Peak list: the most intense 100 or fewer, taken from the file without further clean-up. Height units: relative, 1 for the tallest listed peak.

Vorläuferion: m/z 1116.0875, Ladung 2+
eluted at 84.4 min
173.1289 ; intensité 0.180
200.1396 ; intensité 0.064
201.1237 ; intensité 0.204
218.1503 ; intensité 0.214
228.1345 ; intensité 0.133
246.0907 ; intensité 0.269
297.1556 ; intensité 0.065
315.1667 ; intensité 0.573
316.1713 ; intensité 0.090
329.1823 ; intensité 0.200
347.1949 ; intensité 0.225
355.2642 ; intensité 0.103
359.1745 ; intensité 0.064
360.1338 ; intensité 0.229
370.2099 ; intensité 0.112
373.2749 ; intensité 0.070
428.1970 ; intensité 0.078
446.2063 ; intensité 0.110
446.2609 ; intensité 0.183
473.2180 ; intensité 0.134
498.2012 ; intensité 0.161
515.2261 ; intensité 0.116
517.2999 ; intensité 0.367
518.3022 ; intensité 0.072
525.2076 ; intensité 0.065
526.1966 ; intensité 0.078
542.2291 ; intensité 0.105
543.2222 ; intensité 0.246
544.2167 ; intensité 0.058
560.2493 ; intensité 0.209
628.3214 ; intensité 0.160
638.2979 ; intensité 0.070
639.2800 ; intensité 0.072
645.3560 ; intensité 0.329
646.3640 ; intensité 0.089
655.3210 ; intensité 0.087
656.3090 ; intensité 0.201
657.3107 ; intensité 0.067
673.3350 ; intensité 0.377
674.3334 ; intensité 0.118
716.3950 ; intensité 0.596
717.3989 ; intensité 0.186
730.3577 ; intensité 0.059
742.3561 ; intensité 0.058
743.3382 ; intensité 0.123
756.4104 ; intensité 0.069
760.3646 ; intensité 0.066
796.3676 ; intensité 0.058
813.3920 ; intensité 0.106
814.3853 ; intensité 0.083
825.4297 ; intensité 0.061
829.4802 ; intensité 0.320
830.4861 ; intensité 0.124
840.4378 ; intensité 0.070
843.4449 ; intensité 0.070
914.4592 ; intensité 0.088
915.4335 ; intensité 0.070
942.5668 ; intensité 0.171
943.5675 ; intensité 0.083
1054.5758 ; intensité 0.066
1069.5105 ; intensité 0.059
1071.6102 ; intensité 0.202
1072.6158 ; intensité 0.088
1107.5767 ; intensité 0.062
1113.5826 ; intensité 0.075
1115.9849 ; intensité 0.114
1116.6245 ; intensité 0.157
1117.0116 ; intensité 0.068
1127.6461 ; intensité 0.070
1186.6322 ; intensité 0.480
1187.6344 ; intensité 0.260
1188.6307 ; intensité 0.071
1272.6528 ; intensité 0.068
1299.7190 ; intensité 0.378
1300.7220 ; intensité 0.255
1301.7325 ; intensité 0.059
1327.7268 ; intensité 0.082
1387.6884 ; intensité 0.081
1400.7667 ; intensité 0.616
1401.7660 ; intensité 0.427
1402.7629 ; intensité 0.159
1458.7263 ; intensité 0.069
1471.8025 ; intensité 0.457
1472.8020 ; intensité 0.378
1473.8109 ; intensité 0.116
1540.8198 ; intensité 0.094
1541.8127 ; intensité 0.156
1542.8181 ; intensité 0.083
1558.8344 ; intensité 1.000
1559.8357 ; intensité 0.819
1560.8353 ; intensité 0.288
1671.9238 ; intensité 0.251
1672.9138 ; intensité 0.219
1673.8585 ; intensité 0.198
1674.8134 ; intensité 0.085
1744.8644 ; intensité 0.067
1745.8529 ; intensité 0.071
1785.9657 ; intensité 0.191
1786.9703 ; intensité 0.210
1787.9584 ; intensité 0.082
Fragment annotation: y2 +AK at 218.1503 | y3 +E at 347.1949 | y4 +V at 446.2609 | y5 +A at 517.2999 | y6 +Q at 645.3560 | y7 +A at 716.3950 | y8 +L at 829.4802 | y9 +L at 942.5668 | y10 +E at 1071.6102 | y11 +D at 1186.6322 | y12 +L at 1299.7190 | y13 +T at 1400.7667 | y14 +A at 1471.8025 | y15 +S at 1558.8344 | y16 +L at 1671.9238 | b2 +SL at 201.1237 | b3 +N at 315.1667 | b4 +M at 446.2063 | b5 +N at 560.2493 | b6 +L at 673.3350 | b7 +S at 760.3646 | y2-H2O at 200.1396 | y3-H2O at 329.1823 | y10-NH3 at 1054.5758 | y15-H2O at 1540.8198 | y15-NH3 at 1541.8127 | b3-H2O at 297.1556 | b4-H2O at 428.1970 | b5-NH3 at 543.2222 | b6-H2O at 655.3210 | b6-NH3 at 656.3090 | b7-H2O at 742.3561 | b7-NH3 at 743.3382 | b8-H2O at 813.3920 | b8-NH3 at 814.3853 | b9-NH3 at 915.4335 | a2 at 173.1289 | precursor-NH3^2+ at 1107.5767 | int. LN at 228.1345 | int. NM at 246.0907 | int. LNM at 359.1745 | int. NMN at 360.1338 | int. AQAV at 370.2099 | int. LNMN at 473.2180 | b3 M+1 at 316.1713 | y5 M+1 at 518.3022 | b5-NH3 M+1 at 544.2167 | y6 M+1 at 646.3640 | b6-NH3 M+1 at 657.3107 | b6 M+1 at 674.3334 | y7 M+1 at 717.3989 | y8 M+1 at 830.4861 | y9 M+1 at 943.5675 | y10 M+1 at 1072.6158 | y11 M+1 at 1187.6344 | y11 M+2 at 1188.6307 | y12 M+1 at 1300.7220 | y12 M+2 at 1301.7325 | y13 M+1 at 1401.7660 | y13 M+2 at 1402.7629 | y14 M+1 at 1472.8020 | y14 M+2 at 1473.8109 | y15-NH3 M+1 at 1542.8181 | y15 M+1 at 1559.8357 | y15 M+2 at 1560.8353 | y16 M+1 at 1672.9138
Candidate: SLNMNLSATLDELLAQAVEAK
Est. probability: 99%
Mods: none
Molecular formula: C95H163N25O34S
Theoretical neutral mass: 2230.1515 Da
Bond coverage: 18 of 20
Protein: Post-segregation antitoxin CcdA (GPY51_06465, A0A6L9JK65)
Organism: Photorhabdus laumondii

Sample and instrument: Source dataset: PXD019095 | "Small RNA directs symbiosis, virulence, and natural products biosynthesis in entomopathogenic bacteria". Species of origin: Photorhabdus laumondii. Digestion: trypsin. Spectrometer: Q Exactive.